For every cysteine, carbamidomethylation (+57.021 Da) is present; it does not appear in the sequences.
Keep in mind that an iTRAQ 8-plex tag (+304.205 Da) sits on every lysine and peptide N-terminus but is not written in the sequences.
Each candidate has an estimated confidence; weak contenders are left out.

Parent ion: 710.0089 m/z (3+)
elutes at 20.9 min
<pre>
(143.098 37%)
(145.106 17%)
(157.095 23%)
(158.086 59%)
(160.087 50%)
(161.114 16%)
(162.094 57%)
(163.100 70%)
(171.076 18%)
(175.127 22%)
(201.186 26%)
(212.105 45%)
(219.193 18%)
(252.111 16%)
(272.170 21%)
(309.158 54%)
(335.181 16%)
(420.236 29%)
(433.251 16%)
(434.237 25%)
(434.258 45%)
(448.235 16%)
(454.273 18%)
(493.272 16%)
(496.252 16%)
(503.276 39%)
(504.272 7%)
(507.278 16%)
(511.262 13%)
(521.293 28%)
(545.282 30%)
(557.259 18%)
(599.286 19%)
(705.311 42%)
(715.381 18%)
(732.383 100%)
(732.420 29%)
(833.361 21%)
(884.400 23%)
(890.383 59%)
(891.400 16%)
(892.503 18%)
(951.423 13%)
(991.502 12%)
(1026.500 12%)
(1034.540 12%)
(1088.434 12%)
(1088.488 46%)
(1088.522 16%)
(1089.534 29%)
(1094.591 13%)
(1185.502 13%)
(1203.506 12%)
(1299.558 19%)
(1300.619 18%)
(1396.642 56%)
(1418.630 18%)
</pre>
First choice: ESPNPPNPTGQCPICR - 0.99
Chemical formula: C81[13C]7H142N27[15N]O29S2; Calculated mass: 2127.0144 Da; Error: -4.5 ppm; Matched intensity: 32%; Bonds covered: 9 of 15; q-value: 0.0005; Source protein: Mitochondrial ribosomal protein S18A (MRPS18A, A0ABI7ZF43); Residues: 59-74; Organism: Felis catus; Neutral mass: 2127.005 Da; Residues whose order the peaks leave open: P3-N4, P5-N7, P8-T9, I14-R16
Marked peaks:
- b4, 732.38
- y7, 890.38
- y12, 1396.64
- y9, 1088.49
- b1, 434.26
- y5, 705.31
- b2-H2O, 503.28
- y4, 545.28
- b2, 521.29
- y6, 833.36
- y3, 448.24
- y10-NH3, 1185.50

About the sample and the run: The sample was obtained from Felis catus. Sample conditions: time: 7 days post-infection. Proteins were cut into peptides with trypsin. The instrument was TripleTOF 5600.